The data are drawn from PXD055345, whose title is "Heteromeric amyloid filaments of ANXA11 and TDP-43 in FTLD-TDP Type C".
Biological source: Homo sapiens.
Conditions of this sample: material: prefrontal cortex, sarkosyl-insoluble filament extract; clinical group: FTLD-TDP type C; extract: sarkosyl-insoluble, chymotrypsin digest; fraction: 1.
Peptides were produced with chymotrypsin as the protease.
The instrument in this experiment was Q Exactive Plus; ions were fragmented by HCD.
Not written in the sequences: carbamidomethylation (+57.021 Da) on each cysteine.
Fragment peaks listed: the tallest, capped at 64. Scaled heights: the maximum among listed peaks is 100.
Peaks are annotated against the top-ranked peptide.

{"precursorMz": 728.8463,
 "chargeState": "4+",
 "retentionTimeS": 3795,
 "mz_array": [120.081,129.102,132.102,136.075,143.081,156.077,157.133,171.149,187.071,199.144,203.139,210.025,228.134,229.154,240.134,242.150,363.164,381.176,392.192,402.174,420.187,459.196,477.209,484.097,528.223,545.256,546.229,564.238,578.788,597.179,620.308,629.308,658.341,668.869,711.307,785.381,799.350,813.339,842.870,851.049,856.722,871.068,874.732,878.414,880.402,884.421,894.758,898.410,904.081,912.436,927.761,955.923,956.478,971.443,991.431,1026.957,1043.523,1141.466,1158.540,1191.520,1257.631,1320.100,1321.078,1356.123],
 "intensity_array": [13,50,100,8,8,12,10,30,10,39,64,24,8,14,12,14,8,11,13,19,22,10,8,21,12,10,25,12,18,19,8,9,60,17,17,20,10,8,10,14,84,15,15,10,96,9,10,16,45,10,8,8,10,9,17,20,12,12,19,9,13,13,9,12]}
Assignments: 132.102: y1 | 203.139: y2 | 545.256: b5 | 658.341: b6 | 785.381: b14^2 | 878.414: b16^2 | 971.443: b18^2 | 856.722: b23^3 | 1320.100: b24^2 | 880.402: b24^3 | 904.081: b25^3 | 927.761: b26^3 | 240.134: b2-H2O | 898.410: b17-NH3^2 | 143.081: internal AA | 187.071: internal EG
Proposed peptide: KESEALPEKEGEELGEGERPEEDAAAL [probable]
PTMs: none
Formula: C121H194N32O51
Calculated mass: 2911.3571 Da
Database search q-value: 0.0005
Taxon: Homo sapiens